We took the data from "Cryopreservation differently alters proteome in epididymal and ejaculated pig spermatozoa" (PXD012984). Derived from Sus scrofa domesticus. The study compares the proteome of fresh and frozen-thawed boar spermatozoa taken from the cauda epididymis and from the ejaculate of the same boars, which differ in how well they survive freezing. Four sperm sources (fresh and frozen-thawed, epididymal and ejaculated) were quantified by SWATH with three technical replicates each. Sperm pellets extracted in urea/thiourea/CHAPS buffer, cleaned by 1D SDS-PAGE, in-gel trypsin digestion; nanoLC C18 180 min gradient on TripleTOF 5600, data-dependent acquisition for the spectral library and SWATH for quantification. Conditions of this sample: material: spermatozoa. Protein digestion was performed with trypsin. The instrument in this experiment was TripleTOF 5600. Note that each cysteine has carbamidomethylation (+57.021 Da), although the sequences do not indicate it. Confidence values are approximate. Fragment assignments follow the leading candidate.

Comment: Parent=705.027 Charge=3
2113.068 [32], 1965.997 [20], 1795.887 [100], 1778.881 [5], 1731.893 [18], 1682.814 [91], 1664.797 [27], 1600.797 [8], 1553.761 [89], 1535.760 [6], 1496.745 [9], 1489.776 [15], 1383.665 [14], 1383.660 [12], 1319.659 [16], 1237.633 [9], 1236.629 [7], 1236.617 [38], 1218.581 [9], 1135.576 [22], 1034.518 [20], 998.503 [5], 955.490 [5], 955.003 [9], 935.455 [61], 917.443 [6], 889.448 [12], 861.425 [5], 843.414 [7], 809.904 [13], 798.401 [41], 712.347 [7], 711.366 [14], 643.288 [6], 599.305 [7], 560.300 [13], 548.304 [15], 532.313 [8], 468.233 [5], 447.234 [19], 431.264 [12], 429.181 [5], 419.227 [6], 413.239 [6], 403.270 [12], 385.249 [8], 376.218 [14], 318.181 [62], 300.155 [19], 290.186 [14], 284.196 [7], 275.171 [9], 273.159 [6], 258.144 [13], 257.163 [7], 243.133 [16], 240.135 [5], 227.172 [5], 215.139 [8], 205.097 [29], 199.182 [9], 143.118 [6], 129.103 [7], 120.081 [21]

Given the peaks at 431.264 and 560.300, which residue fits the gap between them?
The distance between the peaks is 129.036, which fits the residue mass of glutamate (E), 129.043.

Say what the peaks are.
* 120.081 = imm. F
* 129.103 = y1-H2O
* 205.097 = b2
* 215.139 = internal LE-CO
* 243.133 = internal LE
* 257.163 = y2-H2O
* 258.144 = y2-NH3
* 275.171 = y2
* 284.196 = internal GIL
* 290.186 = a3
* 300.155 = internal LEG
* 318.181 = b3
* 376.218 = y3
* 403.270 = a4
* 413.239 = internal GILE
* 431.264 = b4
* 468.233 = y8²⁺
* 532.313 = a5
* 548.304 = y5
* 560.300 = b5
* 599.305 = y16³⁺
* 711.366 = y6
* 798.401 = y7
* 889.448 = y16-H2O²⁺
* 917.443 = y8-H2O
* 935.455 = y8
* 955.003 = y17²⁺
* 1034.518 = y9
* 1135.576 = y10
* 1236.617 = y11
* 1319.659 = y12-CH4SO
* 1383.660 = y12
* 1496.745 = y13
* 1535.760 = y14-H2O
* 1553.761 = y14
* 1664.797 = y15-H2O
* 1682.814 = y15
* 1731.893 = y16-CH4SO
* 1778.881 = y16-NH3
* 1795.887 = y16
* 1965.997 = y18
* 2113.068 = p

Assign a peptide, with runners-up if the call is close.
FGILEGLM[+15.9949]TTVHSYTATQK
Conf.: near certain